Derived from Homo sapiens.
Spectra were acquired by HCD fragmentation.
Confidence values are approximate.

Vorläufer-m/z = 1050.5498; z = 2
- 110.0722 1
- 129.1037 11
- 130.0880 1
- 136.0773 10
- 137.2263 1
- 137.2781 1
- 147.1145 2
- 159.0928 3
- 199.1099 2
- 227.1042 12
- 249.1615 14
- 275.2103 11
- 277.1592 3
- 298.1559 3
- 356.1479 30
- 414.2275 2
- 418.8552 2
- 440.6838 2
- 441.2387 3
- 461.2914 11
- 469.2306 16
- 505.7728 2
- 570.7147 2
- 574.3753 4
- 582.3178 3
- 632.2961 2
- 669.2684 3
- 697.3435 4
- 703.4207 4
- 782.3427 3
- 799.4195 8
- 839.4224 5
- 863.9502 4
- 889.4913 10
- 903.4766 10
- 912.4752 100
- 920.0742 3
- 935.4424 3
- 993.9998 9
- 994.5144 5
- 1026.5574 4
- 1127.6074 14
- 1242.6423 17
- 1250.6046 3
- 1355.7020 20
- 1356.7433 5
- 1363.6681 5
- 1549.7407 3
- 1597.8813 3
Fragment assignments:
ion	m/z
y1 +K	147.1145
y2 +K	275.2103
y3 +W	461.2914
y4 +L	574.3753
y5 +E	703.4207
y6 +W	889.4913
y7 +H	1026.5574
y8 +T	1127.6074
y9 +D	1242.6423
y10 +L	1355.7020
y12++ +EI	799.4195
y13++ +E	863.9502
y14++ +P	912.4752
y15++ +Y	993.9998
b2 +LY	277.1592
b5 +PEE	632.2961
y1-H2O	129.1037
y1-NH3	130.0880
y14-H2O++	903.4766
a2	249.1615
PE-CO internal	199.1099
PE internal	227.1042
PEE internal	356.1479
PEEI internal	469.2306
PEEIL internal	582.3178
PEEILD internal	697.3435
imm(H)	110.0722
imm(Y)	136.0773
imm(W)	159.0928
Proposed peptide: LYPEEILDTHWELWKK - 0.99
PTMs: none
Share of listed intensity explained: 85%
Bonds covered: 15 of 15
Organism: Homo sapiens
Neutral mass: 2099.085 Da